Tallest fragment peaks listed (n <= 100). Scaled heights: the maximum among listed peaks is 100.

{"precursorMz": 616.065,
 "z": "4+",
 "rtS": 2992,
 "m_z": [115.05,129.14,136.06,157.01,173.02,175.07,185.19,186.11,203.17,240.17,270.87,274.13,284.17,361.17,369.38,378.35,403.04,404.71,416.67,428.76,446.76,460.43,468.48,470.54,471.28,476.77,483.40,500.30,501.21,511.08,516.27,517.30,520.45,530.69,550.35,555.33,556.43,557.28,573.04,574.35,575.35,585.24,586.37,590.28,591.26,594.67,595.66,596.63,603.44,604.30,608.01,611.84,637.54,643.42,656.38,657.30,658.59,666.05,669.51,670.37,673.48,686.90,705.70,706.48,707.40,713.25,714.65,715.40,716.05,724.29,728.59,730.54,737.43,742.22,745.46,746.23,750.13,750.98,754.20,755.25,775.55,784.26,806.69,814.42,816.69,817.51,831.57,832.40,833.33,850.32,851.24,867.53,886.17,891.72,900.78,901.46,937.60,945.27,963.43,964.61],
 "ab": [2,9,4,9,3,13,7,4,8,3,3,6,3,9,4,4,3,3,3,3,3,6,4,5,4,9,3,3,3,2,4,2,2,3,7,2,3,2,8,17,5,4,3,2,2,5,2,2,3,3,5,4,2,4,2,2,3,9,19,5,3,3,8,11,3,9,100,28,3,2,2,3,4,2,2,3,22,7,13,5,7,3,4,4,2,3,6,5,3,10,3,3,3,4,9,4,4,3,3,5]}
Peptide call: SDAMEKTSIAPGERDVTVNVSVR
Assignment confidence: secure, 99%
PTMs: none
Calculated mass: 2460.2279 Da
Intensity explained: 39%
Backbone bonds with an ion: 10 of 22
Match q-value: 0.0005
Stretches of unproven order: S1-K6, T7-S8, G12-E13, R14-T17, N19-V20, S21-V22
Fragment annotation: 714.65 = y13++; 750.13 = y14++; 574.35 = y5; 175.07 = y1; 850.32 = b8; 900.78 = y17++; 361.17 = y3; 666.05 = y12++; 157.01 = y1-H2O; 476.77 = y13+++; 203.17 = b2 or b4++; 573.04 = y10++; 575.35 = y5 iso1; 673.48 = y6; 851.24 = b8 iso1; 963.43 = b9

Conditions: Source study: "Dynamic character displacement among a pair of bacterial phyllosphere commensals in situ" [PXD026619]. Species in the dataset: Rhizobium sp. Leaf68 and Sphingomonas sp. Leaf257. Digestion enzyme: trypsin. Precursors were fragmented using HCD; instrument: Orbitrap Fusion. Fragment tolerance: 0.5 m/z.